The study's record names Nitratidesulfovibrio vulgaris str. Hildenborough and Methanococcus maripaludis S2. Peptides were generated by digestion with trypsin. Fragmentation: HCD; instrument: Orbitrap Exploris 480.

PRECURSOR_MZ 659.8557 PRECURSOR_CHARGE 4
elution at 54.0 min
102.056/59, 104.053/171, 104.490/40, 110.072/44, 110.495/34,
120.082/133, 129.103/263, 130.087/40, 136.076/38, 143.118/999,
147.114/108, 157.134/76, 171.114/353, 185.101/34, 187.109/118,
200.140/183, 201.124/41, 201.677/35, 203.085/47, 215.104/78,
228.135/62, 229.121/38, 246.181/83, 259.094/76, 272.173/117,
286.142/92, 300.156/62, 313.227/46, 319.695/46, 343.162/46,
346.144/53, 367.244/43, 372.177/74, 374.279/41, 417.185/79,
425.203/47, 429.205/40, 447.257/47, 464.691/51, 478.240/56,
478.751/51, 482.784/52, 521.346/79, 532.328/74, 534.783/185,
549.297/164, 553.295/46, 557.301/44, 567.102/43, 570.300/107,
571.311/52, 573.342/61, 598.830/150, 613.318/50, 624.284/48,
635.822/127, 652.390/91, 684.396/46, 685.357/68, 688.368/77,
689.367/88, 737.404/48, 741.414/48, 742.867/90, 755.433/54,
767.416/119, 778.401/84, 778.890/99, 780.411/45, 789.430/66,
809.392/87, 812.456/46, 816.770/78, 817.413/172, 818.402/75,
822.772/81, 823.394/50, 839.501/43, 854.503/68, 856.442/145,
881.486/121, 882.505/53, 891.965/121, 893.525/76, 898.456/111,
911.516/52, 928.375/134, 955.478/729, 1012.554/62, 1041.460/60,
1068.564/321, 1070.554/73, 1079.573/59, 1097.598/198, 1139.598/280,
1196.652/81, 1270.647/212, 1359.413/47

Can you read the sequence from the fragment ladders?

The precursor sits at m/z 659.8557 with charge 4+, so the neutral mass is 2635.394 Da.

y ladder, starting at 19.018 for water plus a proton, read from the C-terminus:
y1 147.114: +128.096 = K
y2 246.181: +99.067 = V
y3 374.279: +128.098 = K
y4 521.346: +147.067 = F
y5 652.390: +131.044 = M
y6 767.416: +115.026 = D
y7 898.456: +131.040 = M
y8 955.478: +57.022 = G
y9 1068.564: +113.086 = L/I
y10 1139.598: +71.034 = A
y11 1270.647: +131.049 = M
Last y ion to whole peptide (MH+): 1365.75 = an open gap

In the b series, reading runs from the N-terminus and begins at a proton (1.007):
b2 171.114: +170.107 = a gap that could be A + V, or G + L/I
b3 300.156: +129.042 = E
b4 429.205: +129.049 = E
b6 613.318: +184.113 = a gap that could be A + L/I
b7 741.414: +128.096 = K
b8 854.503: +113.089 = L/I

Across the two ladders, b 854.503 to the complement of y 1270.647: 512.26 = an open gap

Combined: (170.107 Da)EE(184.113 Da)KL(512.26 Da)MALGMDMFKVK. These steps give only the mass of each gap. Mass does not tell L from I, so L stands for either.

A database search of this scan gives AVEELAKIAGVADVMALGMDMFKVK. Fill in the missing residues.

170.107: AV, 170.106 by calculation
184.113: LA, 184.121 by calculation
512.26: AGVADV, 512.259 by calculation
The whole peptide comes to 2635.379 Da, against 2635.394 measured.

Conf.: secure
Assignments: 147.114: y1 | 246.181: y2 | 374.279: y3 | 521.346: y4 | 652.390: y5 | 767.416: y6 | 898.456: y7 | 955.478: y8 | 478.240: y8^2 | 1068.564: y9 | 534.783: y9^2 | 1139.598: y10 | 570.300: y10^2 | 1270.647: y11 | 635.822: y11^2 | 685.357: y12^2 | 742.867: y13^2 | 778.401: y14^2 | 856.442: y16^2 | 891.965: y17^2 | 1012.554: y19^2 | 822.772: y23^3 | 171.114: b2 | 300.156: b3 | 429.205: b4 | 613.318: b6 | 741.414: b7 | 854.503: b8 | 129.103: y1-H2O | 130.087: y1-NH3 | 482.784: b10-H2O^2 | 143.118: a2 | 187.109: internal DV-CO | 200.140: internal AK | 201.124: internal VE-CO | 203.085: internal MA | 215.104: internal DV | 228.135: internal AGV | 229.121: internal VE | 259.094: internal EE | 286.142: internal VAD | 313.227: internal LAK | 343.162: internal GVAD | 346.144: internal DVM | 372.177: internal EEL | 417.185: internal ADVM | 102.056: immonium E | 104.053: immonium M | 120.082: immonium F